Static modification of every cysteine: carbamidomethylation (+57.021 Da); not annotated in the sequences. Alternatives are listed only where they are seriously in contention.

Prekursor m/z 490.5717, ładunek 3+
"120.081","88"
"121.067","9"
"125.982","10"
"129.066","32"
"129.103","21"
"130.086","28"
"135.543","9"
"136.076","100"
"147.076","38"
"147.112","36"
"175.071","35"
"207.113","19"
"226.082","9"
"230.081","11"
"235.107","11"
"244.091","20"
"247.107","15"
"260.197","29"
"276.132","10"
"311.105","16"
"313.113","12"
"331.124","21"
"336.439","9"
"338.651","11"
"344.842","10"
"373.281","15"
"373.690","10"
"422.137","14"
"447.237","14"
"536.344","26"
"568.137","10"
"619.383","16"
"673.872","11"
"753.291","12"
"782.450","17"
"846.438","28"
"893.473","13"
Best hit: SSSSFQYM(+15.99)YLLK
Reliability: very strong
PTMs: oxidation on M8
Molecular formula: C67H100N14O21S
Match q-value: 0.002
From protein: Fibrinogen beta chain (FGB, P02675)
Organism: Homo sapiens
Observed mass: 1468.693 Da
Residues whose order the peaks leave open: S3-Q6, Y7-M8
Marked peaks: y1 147.11, y2 260.20, y3 373.28, y4 536.34, y6 846.44, b2 175.07, y1-H2O 129.10, y1-NH3 130.09, y5-CH4SO 619.38, b3-H2O 244.09, b4-H2O 331.12, a2 147.08, SF-CO internal 207.11, SF internal 235.11, FQ internal 276.13, YM(+15.99) internal 311.11, immonium F 120.08, immonium Y 136.08

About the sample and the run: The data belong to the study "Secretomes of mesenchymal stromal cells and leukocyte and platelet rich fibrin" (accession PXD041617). Sample: Homo sapiens. Sample conditions: material: L-PRF conditioned medium; extract: conditioned medium, 3 kDa ultrafiltration. The peptides result from digestion with trypsin. The instrument was LTQ Orbitrap Elite, and the fragmentation method was HCD.